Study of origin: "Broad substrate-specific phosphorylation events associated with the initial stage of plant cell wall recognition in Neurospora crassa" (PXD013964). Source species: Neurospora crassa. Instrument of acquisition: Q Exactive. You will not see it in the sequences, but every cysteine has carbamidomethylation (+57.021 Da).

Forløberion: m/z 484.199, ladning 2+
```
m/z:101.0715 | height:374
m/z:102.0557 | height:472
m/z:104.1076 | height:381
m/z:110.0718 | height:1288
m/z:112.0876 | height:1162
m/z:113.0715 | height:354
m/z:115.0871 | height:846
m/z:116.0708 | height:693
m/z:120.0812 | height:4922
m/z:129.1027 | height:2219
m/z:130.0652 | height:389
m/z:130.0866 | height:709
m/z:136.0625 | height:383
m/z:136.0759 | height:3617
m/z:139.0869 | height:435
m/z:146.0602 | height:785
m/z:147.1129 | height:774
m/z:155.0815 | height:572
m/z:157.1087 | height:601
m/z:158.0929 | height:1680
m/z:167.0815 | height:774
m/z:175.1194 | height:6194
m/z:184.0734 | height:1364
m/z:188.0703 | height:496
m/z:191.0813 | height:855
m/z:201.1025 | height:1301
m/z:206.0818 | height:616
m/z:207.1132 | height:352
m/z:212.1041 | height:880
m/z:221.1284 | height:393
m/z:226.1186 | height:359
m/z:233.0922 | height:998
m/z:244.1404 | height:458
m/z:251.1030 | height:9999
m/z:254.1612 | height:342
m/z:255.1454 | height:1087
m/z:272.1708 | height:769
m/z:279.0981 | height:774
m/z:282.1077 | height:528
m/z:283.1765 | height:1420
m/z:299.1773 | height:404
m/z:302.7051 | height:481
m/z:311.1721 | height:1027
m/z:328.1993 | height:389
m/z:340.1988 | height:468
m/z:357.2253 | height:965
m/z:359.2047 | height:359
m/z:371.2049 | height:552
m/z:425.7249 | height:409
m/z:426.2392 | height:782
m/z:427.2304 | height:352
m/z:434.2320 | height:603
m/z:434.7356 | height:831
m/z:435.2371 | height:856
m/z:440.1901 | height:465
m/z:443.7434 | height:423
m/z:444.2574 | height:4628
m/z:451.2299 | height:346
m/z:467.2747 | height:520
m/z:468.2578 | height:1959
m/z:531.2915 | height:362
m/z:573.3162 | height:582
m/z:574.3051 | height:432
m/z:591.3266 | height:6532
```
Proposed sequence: DYFSLS(ph)R
P(correct): 85%
Close rivals: DYFS(ph)LSR [15%]
Elemental formula: C40H59N10O16P; Measured neutral mass: 966.383 Da; Residues whose order the peaks leave open: D1-Y2, F3-S6
Matched peaks (top candidate):
```
m/z:101.0715 | height:374 | assignment:n/a
m/z:102.0557 | height:472 | assignment:n/a
m/z:104.1076 | height:381 | assignment:n/a
m/z:110.0718 | height:1288 | assignment:n/a
m/z:112.0876 | height:1162 | assignment:imm. R-NH3
m/z:113.0715 | height:354 | assignment:n/a
m/z:115.0871 | height:846 | assignment:n/a
m/z:116.0708 | height:693 | assignment:n/a
m/z:120.0812 | height:4922 | assignment:imm. F
m/z:129.1027 | height:2219 | assignment:n/a
m/z:130.0652 | height:389 | assignment:n/a
m/z:130.0866 | height:709 | assignment:n/a
m/z:136.0625 | height:383 | assignment:n/a
m/z:136.0759 | height:3617 | assignment:imm. Y
m/z:139.0869 | height:435 | assignment:n/a
m/z:146.0602 | height:785 | assignment:n/a
m/z:147.1129 | height:774 | assignment:n/a
m/z:155.0815 | height:572 | assignment:n/a
m/z:157.1087 | height:601 | assignment:y1-H2O
m/z:158.0929 | height:1680 | assignment:y1-NH3
m/z:167.0815 | height:774 | assignment:n/a
m/z:175.1194 | height:6194 | assignment:y1
m/z:184.0734 | height:1364 | assignment:n/a
m/z:188.0703 | height:496 | assignment:n/a
m/z:191.0813 | height:855 | assignment:n/a
m/z:201.1025 | height:1301 | assignment:n/a
m/z:206.0818 | height:616 | assignment:n/a
m/z:207.1132 | height:352 | assignment:n/a
m/z:212.1041 | height:880 | assignment:n/a
m/z:221.1284 | height:393 | assignment:n/a
m/z:226.1186 | height:359 | assignment:n/a
m/z:233.0922 | height:998 | assignment:n/a
m/z:244.1404 | height:458 | assignment:y2-H3PO4
m/z:251.1030 | height:9999 | assignment:a2
m/z:254.1612 | height:342 | assignment:n/a
m/z:255.1454 | height:1087 | assignment:n/a
m/z:272.1708 | height:769 | assignment:n/a
m/z:279.0981 | height:774 | assignment:b2
m/z:282.1077 | height:528 | assignment:n/a
m/z:283.1765 | height:1420 | assignment:n/a
m/z:299.1773 | height:404 | assignment:n/a
m/z:302.7051 | height:481 | assignment:n/a
m/z:311.1721 | height:1027 | assignment:n/a
m/z:328.1993 | height:389 | assignment:n/a
m/z:340.1988 | height:468 | assignment:n/a
m/z:357.2253 | height:965 | assignment:y3-H3PO4
m/z:359.2047 | height:359 | assignment:n/a
m/z:371.2049 | height:552 | assignment:n/a
m/z:425.7249 | height:409 | assignment:n/a
m/z:426.2392 | height:782 | assignment:n/a
m/z:427.2304 | height:352 | assignment:n/a
m/z:434.2320 | height:603 | assignment:n/a
m/z:434.7356 | height:831 | assignment:n/a
m/z:435.2371 | height:856 | assignment:n/a
m/z:440.1901 | height:465 | assignment:n/a
m/z:443.7434 | height:423 | assignment:n/a
m/z:444.2574 | height:4628 | assignment:y4-H3PO4
m/z:451.2299 | height:346 | assignment:n/a
m/z:467.2747 | height:520 | assignment:n/a
m/z:468.2578 | height:1959 | assignment:n/a
m/z:531.2915 | height:362 | assignment:n/a
m/z:573.3162 | height:582 | assignment:n/a
m/z:574.3051 | height:432 | assignment:n/a
m/z:591.3266 | height:6532 | assignment:y5-H3PO4
```